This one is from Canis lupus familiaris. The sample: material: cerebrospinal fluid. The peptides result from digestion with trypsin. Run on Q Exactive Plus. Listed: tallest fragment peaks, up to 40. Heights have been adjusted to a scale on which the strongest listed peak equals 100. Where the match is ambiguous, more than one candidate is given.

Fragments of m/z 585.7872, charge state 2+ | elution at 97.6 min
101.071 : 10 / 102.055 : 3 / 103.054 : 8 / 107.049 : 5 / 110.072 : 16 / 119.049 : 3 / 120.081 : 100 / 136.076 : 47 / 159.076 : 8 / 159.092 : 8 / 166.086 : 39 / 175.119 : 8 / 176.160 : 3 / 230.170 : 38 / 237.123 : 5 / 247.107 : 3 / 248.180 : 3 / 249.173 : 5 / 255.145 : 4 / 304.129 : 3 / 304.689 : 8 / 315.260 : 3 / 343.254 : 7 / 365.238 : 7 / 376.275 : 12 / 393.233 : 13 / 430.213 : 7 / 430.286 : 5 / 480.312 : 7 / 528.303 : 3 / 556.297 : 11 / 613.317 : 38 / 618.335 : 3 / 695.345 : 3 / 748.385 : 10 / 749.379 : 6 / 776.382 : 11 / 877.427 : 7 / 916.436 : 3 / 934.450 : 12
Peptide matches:
1. [TMT6plex]-YYGYTGAF, very strong
PTMs: a TMT 6/10/11-plex tag on the N-terminus
Elemental formula: C55[13C]4H76N9[15N]O15
Cleavages seen: 7 of 7
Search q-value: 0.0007
Peptide ends: one end was not made by the enzyme
Labelled peaks:
101.071 : 10 (unassigned) / 102.055 : 3 (unassigned) / 103.054 : 8 (unassigned) / 107.049 : 5 (unassigned) / 110.072 : 16 (unassigned) / 119.049 : 3 (unassigned) / 120.081 : 100 (Imm-F) / 136.076 : 47 (Imm-Y) / 159.076 : 8 (TG internal) / 159.092 : 8 (unassigned) / 166.086 : 39 (y1) / 175.119 : 8 (unassigned) / 176.160 : 3 (unassigned) / 230.170 : 38 (tag ion) / 237.123 : 5 (y2) / 247.107 : 3 (unassigned) / 248.180 : 3 (unassigned) / 249.173 : 5 (unassigned) / 255.145 : 4 (unassigned) / 304.129 : 3 (unassigned) / 304.689 : 8 (unassigned) / 315.260 : 3 (unassigned) / 343.254 : 7 (unassigned) / 365.238 : 7 (a1) / 376.275 : 12 (unassigned) / 393.233 : 13 (b1) / 430.213 : 7 (unassigned) / 430.286 : 5 (unassigned) / 480.312 : 7 (unassigned) / 528.303 : 3 (a2) / 556.297 : 11 (b2) / 613.317 : 38 (b3) / 618.335 : 3 (unassigned) / 695.345 : 3 (unassigned) / 748.385 : 10 (a4) / 749.379 : 6 (unassigned) / 776.382 : 11 (b4) / 877.427 : 7 (b5) / 916.436 : 3 (b6-H2O) / 934.450 : 12 (b6)